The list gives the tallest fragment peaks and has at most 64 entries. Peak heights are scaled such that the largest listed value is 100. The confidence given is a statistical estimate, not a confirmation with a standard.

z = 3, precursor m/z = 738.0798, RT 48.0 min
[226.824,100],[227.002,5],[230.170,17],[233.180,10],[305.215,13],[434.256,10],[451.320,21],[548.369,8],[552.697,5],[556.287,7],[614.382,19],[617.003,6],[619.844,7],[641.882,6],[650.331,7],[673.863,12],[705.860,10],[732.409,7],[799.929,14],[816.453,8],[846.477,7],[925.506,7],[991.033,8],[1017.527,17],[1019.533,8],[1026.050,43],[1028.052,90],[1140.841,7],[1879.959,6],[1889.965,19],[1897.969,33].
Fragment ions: 451.320 (y1), 614.382 (y2), 816.453 (y4), 1017.527 (y6), 846.477 (y9++), 434.256 (b1), 650.331 (b3), 641.882 (b6++), 799.929 (b9++), 732.409 (parent-NH3+++), 305.215 (intact tag)
First choice: (+304.21)-ESEK(+304.21)LSNSDYK(+304.21), probability 0.99
PTMs: a TMTpro tag on the N-terminus, a TMTpro tag on K4 and a TMTpro tag on K11
Chemical formula: C78[13C]21H161N17[15N]6O32
Theoretical neutral mass: 2211.2205 Da
Precursor mass error: -1.3 ppm
Intensity explained: 24%
Bond coverage: 8 of 10
Organism: Bdellovibrio bacteriovorus
Measured neutral mass: 2211.218 Da
Order not shown by the fragments: K4-L5, S8-D9

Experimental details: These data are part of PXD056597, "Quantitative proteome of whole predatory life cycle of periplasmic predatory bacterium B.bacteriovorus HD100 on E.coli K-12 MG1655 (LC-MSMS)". organism=Bdellovibrio bacteriovorus HD100. Sample conditions: strain: HD100 and K-12 MG1655; material: cell pellet; genotype: wild type; medium: Ca/HEPES buffer. Proteins were cut into peptides with trypsin. The mass spectrometer was Orbitrap Fusion Lumos.